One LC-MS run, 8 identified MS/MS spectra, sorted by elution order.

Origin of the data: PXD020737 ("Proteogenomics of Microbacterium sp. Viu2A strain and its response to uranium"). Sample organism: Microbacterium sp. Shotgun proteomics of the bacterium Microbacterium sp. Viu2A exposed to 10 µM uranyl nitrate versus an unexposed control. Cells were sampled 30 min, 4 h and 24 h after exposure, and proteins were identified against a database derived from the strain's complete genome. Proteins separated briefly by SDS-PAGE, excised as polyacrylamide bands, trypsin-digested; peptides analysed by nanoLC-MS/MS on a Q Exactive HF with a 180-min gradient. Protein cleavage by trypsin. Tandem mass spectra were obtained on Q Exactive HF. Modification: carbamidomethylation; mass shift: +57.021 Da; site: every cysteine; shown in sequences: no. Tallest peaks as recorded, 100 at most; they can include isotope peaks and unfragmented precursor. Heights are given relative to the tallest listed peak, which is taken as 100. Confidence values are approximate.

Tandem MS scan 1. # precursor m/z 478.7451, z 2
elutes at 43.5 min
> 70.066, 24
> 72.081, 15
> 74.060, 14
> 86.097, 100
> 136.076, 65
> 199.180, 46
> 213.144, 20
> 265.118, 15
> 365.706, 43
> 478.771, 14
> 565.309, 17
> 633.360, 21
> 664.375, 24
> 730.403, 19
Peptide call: YEVGAVYR (prob. 0.90)
Mods: none
Precursor neutral mass: 955.476 Da
Residues the ladder does not order: Y1-E2, G4-R8
Fragment assignments:
Imm-Y	136.076
y6+	664.375
y5+	565.309
a2+	265.118
Imm-V	72.081

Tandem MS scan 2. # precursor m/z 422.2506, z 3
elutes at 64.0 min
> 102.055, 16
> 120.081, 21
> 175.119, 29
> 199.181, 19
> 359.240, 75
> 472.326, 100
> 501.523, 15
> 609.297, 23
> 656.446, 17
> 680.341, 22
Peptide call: HAVATEALLLAR (prob. 0.90)
Mods: none
Precursor neutral mass: 1263.730 Da
Residues the ladder does not order: H1-E6, L10-A11
Fragment assignments:
y4+	472.326
y3+	359.240
y1+	175.119
b6+	609.297
b7+	680.341
y6+	656.446
Imm-E	102.055

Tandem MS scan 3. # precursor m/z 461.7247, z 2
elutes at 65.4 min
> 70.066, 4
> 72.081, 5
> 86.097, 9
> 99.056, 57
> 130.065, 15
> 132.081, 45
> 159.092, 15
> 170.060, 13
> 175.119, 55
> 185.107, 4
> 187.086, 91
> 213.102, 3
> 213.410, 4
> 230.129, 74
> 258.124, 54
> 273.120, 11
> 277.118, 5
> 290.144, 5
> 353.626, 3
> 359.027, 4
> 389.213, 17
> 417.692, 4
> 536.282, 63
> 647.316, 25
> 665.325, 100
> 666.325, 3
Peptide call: AWEFVDR (prob. 0.99)
Mods: none
Precursor neutral mass: 921.435 Da
Residues the ladder does not order: A1-W2
Fragment assignments:
y5+	665.325
a2+	230.129
y4+	536.282
y1+	175.119
b2+	258.124
y5-H2O+	647.316
y3+	389.213
Imm-W	159.092
y2-NH3+	273.120
internal EF	277.118
y2+	290.144
Imm-V	72.081
y6-NH3++	417.692
y5+ 13C	666.325

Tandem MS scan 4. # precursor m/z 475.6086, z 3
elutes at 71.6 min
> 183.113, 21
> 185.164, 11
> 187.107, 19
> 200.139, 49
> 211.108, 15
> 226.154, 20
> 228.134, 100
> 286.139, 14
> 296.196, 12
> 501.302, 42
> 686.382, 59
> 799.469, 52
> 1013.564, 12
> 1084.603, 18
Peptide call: LNIADVLANPKEK (prob. 0.99)
Mods: none
Precursor neutral mass: 1423.804 Da
Residues the ladder does not order: L1-N2, D5-V6, A8-N9, P10-K13
Fragment assignments:
b2+	228.134
y6+	686.382
y7+	799.469
a2+	200.139
y4+	501.302
internal PK	226.154
y10+	1084.603
b2-NH3+	211.108
internal ADV	286.139
y9+	1013.564

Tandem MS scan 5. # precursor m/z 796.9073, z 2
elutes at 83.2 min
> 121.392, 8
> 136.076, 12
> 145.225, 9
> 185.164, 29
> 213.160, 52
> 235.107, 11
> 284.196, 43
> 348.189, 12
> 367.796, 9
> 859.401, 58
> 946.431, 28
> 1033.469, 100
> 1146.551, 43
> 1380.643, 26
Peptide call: VLAYLSSPEWANSR (prob. 0.90)
Mods: none
Precursor neutral mass: 1591.800 Da
Residues the ladder does not order: V1-L2, P8-R14
Fragment assignments:
y9+	1033.469
y7+	859.401
b2+	213.160
y10+	1146.551
b3+	284.196
a2+	185.164
y8+	946.431
y12+	1380.643
internal LAY	348.189
Imm-Y	136.076
internal AY	235.107

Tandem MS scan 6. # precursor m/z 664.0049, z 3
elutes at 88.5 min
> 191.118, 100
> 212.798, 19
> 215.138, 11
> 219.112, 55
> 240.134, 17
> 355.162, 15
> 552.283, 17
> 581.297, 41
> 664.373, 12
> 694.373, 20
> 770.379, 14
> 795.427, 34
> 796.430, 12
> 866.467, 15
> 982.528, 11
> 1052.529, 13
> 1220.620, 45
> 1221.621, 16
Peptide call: FAFEKFPAADATLTTTMK (prob. 0.90)
Mods: none
Protein match: Carbamoyl phosphate synthase large chain (carB, A0AAJ5VEA5)
Precursor neutral mass: 1988.993 Da
Residues the ladder does not order: F1-A2, F3-F6, P7-A8, A9-D10, T14-K18
Fragment assignments:
a2+	191.118
b2+	219.112
y12+	1220.620
y5+	581.297
y7+	795.427
y6+	694.373
internal PAA	240.134
internal FEKF	552.283
y12+ 13C	1221.621
y8+	866.467
internal PAAD	355.162
b6+	770.379
y10+	1052.529
y7+ 13C	796.430
internal TL	215.138

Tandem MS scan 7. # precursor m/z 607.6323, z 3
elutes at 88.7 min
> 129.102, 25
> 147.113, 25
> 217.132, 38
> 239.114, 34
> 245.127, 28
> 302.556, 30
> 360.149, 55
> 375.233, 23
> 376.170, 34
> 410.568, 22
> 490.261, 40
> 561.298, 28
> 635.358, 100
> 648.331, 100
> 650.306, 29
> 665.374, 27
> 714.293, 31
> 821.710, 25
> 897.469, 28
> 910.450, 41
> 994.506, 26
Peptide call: THM(ox)RGDLPFDPFMIK (prob. 0.90)
Mods: oxidation on M3
Precursor neutral mass: 1819.875 Da
Residues the ladder does not order: T1-H2, M3-D6, P8-D10, P11-I14
Fragment assignments:
y5+	635.358
internal PFM	376.170
b2+	239.114
b6+	714.293
y8+	994.506
y1+	147.113
y1-H2O+	129.102
Apparently also in the isolation window: IGAVHSVVFGGFSADSLR [z=3] - y3+ 375.233, y4+ 490.261, y5+ 561.298, y6+ 648.331

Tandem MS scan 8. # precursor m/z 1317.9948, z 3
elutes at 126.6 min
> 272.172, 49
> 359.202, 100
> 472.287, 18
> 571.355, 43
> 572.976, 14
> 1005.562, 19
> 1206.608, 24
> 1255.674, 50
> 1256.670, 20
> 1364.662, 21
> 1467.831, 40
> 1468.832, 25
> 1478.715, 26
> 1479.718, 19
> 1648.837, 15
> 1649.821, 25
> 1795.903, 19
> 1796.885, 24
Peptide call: AILEERFPDAILVSDEDGSVFGLNSASDGYNVVISPR (prob. 0.90)
Mods: none
Precursor neutral mass: 3950.963 Da
Residues the ladder does not order: A1-I11, L12-V13, S14-V20, G22-L23, S25-A26, S27-V32, P36-R37
Fragment assignments:
y3+	359.202
b11+	1255.674
y2+	272.172
y5+	571.355
b13+	1467.831
y14+	1478.715
b13+ 13C	1468.832
y11+	1206.608
y13+	1364.662
b11+ 13C	1256.670
y14+ 13C	1479.718
y17+	1795.903
y4+	472.287
y16+	1648.837